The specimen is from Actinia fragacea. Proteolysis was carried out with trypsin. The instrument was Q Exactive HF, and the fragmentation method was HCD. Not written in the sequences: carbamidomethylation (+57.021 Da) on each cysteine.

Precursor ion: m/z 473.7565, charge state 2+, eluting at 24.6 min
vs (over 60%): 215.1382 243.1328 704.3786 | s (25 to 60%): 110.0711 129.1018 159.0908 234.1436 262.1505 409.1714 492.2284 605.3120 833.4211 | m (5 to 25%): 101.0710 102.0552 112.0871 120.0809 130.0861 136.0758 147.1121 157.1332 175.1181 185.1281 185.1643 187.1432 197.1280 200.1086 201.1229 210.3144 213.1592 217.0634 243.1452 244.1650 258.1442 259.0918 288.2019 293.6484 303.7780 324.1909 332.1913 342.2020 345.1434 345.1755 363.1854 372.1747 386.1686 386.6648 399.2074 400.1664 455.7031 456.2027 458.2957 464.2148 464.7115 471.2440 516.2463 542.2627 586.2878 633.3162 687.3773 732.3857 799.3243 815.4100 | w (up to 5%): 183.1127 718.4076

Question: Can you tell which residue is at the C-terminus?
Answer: K (lysine).

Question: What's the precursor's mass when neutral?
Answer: First m/z − 1.00728, then × 2: 945.498 Da.

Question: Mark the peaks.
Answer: 147.1121 = y1, 234.1436 = y2, 363.1854 = y3, 492.2284 = y4, 605.3120 = y5, 704.3786 = y6, 833.4211 = y7, 243.1328 = b2, 342.2020 = b3, 129.1018 = y1-18, 130.0861 = y1-17, 345.1755 = y3-18, 815.4100 = y7-18, 324.1909 = b3-18, 215.1382 = a2, 185.1643 = internal VL-28, 213.1592 = internal VL, 259.0918 = internal EE, 372.1747 = internal LEE, 471.2440 = internal EVLE, 102.0552 = imm. E

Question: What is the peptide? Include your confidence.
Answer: IEVLEESK - 99%

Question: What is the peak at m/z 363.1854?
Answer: m/z 363.1854 is identified as y3, representing the last 3 residues (ESK), charge 1+.

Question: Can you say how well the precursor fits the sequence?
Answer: The deviation from the calculated m/z of 473.7582 is -3.6 ppm.

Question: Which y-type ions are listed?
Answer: y1, y2, y3, y4, y5, y6 and y7.

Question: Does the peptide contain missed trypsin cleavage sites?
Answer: No missed cleavages.